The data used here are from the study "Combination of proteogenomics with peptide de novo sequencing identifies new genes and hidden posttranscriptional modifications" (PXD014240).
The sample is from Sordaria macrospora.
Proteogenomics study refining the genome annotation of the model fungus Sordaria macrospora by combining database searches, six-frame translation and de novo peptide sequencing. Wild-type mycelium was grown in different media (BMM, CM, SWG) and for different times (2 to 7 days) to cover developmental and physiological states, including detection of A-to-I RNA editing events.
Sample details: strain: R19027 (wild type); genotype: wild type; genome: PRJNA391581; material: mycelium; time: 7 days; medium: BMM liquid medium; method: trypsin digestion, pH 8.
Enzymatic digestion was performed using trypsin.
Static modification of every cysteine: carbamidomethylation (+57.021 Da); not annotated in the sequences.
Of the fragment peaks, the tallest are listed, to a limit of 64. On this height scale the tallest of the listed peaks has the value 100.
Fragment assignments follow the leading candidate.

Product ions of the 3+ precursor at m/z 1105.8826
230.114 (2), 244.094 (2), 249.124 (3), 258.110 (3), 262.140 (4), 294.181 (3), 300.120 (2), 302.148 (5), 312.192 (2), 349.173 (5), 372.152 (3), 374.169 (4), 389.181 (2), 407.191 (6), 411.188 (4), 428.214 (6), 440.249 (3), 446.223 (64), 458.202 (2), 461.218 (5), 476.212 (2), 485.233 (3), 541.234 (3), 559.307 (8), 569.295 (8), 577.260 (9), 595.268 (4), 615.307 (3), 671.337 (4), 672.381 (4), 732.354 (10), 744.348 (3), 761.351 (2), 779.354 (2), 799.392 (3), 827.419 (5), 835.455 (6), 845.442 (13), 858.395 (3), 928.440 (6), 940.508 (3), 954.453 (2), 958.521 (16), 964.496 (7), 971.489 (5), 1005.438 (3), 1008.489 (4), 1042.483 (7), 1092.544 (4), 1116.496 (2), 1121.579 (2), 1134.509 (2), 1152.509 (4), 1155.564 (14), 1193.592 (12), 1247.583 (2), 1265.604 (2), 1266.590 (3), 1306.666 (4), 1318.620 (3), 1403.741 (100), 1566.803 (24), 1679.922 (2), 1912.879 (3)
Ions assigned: 262.140 y2; 349.173 y3; 446.223 y4; 559.307 y5; 672.381 y6; 835.455 y7; 964.496 y8; 1092.544 y9; 1193.592 y10; 1306.666 y11; 1403.741 y12; 1566.803 y13; 1679.922 y14; 249.124 b2; 407.191 b4; 595.268 b6; 779.354 b8; 1005.438 b10; 1152.509 b11; 1265.604 b12; 1912.879 b17; 428.214 y4-H2O; 302.148 b3-H2O; 389.181 b4-H2O; 476.212 b5-H2O; 577.260 b6-H2O; 761.351 b8-H2O; 858.395 b9-H2O; 1134.509 b11-H2O; 1247.583 b12-H2O; 230.114 int(TQ); 244.094 int(EN); 258.110 int(QE); 294.181 int(PLT-H2O); 300.120 int(PSD); 312.192 int(PLT); 372.152 int(QEN); 374.169 int(PEF); 411.188 int(PSPE); 440.249 int(PLTQ); 485.233 int(LQEN); 569.295 int(PLTQE); 615.307 int(PEFLQ); 671.337 int(PSPEFL); 732.354 int(PLTQEY)
Proposed peptide: FTASSTPSPEFLQENLYPLTQEYLLPSDK
Chance of being right: 0.99
Modifications: none
Error: +0.8 ppm
Matched intensity: 78%
Organism: Sordaria macrospora
Residues the ladder does not order: F1-T2, A3-S4, S5-T6, P7-S8, P9-E10, Q13-N15, D28-K29